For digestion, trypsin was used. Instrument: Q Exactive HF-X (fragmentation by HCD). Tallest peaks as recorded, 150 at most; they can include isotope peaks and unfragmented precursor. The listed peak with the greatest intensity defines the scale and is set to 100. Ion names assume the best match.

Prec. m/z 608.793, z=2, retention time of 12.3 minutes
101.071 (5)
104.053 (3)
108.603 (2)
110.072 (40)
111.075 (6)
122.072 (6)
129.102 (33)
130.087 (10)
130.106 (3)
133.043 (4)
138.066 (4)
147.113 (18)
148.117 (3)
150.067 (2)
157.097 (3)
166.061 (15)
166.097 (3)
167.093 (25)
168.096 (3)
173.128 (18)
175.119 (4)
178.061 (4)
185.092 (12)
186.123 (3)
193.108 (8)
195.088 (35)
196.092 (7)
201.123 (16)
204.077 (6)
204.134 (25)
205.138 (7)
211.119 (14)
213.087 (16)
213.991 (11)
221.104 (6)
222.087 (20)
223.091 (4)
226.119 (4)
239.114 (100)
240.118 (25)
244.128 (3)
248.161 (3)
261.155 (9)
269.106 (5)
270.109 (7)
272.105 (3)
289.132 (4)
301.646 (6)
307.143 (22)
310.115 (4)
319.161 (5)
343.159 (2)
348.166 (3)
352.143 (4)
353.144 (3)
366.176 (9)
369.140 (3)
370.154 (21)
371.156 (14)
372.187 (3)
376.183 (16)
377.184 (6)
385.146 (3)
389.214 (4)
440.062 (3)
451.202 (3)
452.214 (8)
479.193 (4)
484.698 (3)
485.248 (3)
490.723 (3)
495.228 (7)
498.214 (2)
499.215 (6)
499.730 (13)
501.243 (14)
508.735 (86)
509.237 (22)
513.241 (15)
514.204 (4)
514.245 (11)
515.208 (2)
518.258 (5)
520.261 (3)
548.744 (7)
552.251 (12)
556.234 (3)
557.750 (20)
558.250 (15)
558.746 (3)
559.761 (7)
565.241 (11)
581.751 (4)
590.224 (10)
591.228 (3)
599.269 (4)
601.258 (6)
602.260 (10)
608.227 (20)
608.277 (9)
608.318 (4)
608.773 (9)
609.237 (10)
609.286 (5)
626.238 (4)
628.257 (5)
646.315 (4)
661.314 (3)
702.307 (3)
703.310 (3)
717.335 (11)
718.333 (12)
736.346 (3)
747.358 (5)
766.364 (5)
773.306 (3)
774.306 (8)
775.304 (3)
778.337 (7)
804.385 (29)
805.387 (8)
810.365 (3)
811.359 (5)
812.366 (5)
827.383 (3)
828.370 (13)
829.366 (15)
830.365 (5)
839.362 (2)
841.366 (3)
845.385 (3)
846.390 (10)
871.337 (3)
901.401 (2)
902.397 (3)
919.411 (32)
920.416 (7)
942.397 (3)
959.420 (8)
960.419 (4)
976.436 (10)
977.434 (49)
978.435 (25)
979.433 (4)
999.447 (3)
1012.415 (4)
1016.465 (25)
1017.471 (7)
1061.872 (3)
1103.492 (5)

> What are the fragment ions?
147.11	y1
261.16	y2
389.21	y3
518.26	y4
646.32	y5
747.36	y6
804.39	y7
919.41	y8
1016.47	y9
508.74	y9^2
1103.49	y10
552.25	y10^2
201.12	b2
828.37	b8
129.10	y1-H2O
130.09	y1-NH3
244.13	y2-NH3
372.19	y3-NH3
901.40	y8-H2O
451.20	y8-H2O^2
499.73	y9-H2O^2
452.21	b5-H2O
810.37	b8-H2O
173.13	a2
270.11	int. PDG
371.16	int. PDGT
499.22	int. PDGTQ
628.26	int. PDGTQE
101.07	imm Q
130.11	y1-H2O M+1
148.12	y1 M+1
509.24	y9^2 M+1
805.39	y7 M+1
920.42	y8 M+1
1017.47	y9 M+1

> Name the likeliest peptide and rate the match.
1. ISPDGTQEQNK, 99%